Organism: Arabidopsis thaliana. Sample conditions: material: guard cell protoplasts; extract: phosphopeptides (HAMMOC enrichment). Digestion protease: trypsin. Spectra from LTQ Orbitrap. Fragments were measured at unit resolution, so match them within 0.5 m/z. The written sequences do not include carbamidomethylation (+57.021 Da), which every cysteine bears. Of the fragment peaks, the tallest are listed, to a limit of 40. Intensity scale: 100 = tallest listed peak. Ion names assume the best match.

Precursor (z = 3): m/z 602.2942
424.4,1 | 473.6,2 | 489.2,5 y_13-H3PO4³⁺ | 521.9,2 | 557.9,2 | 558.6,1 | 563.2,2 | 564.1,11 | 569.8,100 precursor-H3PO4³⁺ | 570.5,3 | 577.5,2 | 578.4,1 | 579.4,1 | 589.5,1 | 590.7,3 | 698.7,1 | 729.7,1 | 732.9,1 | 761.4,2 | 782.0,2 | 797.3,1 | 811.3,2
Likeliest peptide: IES[Phospho]NRHQVNNVSVTK (95%)
PTMs: phosphorylation on S3; Molecular formula: C71H122N25O28P; Monoisotopic mass: 1803.8629 Da; Precursor mass error: -1.2 ppm; Explained intensity: 72%; Bond coverage: 0 of 14; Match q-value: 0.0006; Precursor neutral mass: 1803.861 Da; Residues the ladder does not order: I1-K15